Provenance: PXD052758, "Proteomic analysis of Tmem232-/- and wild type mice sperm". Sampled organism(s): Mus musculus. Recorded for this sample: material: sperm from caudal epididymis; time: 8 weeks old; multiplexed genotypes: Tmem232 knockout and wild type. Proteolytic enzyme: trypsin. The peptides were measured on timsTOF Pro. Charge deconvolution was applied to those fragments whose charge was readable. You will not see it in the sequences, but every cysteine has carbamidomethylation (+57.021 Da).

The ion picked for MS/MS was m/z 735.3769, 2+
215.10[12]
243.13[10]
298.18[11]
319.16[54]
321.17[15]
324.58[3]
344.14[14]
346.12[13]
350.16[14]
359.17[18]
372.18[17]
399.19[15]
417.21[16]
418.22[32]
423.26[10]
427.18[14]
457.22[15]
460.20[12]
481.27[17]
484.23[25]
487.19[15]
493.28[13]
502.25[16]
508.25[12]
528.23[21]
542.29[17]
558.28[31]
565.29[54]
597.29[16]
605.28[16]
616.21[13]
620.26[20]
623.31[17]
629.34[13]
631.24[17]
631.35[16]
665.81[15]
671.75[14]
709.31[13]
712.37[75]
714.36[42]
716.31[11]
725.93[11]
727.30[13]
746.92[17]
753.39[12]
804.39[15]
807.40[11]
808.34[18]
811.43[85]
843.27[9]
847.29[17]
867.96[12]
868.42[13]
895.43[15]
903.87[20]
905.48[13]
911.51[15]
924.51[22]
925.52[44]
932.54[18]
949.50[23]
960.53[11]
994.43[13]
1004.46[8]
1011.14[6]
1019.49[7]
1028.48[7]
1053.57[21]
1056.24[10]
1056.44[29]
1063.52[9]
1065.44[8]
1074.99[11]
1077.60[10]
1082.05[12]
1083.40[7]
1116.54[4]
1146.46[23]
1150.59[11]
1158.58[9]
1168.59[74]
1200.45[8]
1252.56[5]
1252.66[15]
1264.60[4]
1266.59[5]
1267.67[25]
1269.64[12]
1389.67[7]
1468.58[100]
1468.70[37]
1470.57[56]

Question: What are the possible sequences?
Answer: TTVDELVFFVN[Deamidated]GK
Estimated confidence: 0.95

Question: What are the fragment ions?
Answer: 319.16 y(3), 344.14 int(VDE), 399.19 b(4)-H2O, 418.22 y(4), 493.28 int(VFFV), 528.23 b(5)-H2O, 565.29 y(5), 712.37 y(6), 811.43 y(7), 905.48 b(8), 924.51 y(8), 1053.57 y(9), 1150.59 y(10)-H2O, 1168.59 y(10), 1267.67 y(11)

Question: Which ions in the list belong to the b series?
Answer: b8.

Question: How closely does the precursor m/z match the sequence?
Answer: The computed m/z is 735.3798; the error is therefore -3.9 ppm.